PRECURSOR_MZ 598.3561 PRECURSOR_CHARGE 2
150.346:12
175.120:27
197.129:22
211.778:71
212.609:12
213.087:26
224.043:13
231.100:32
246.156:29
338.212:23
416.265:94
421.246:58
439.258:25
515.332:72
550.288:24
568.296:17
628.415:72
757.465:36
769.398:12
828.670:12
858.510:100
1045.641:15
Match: (-17.03)-QLITEIVGLAR (prob. 0.99)
Mods: cyclisation to pyroglutamate on the N-terminus
Precursor error: +0.4 ppm
Explained intensity: 82%
Backbone bonds with an ion: 7 of 10
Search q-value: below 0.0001
From protein: Uncharacterized protein YcbJ (ycbJ, P42242)
Location: 8-18
Organism: Bacillus subtilis
Stretches of unproven order: Q1-I3, G8-L9
Marked peaks:
y(1) 175.120
a(2) 197.129
int(TE-H2O) 213.087
int(TE) 231.100
y(2) 246.156
b(3) 338.212
y(4) 416.265
b(4)-H2O 421.246
b(4) 439.258
y(5) 515.332
b(5)-H2O 550.288
b(5) 568.296
y(6) 628.415
y(7) 757.465
y(8) 858.510

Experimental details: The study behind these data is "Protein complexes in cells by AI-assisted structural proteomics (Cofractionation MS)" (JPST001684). Sample organism: Bacillus subtilis subsp. subtilis str. 168. Recorded for this sample: strain: 168. The protein sample was treated with trypsin for digestion. MS/MS acquired on Q Exactive.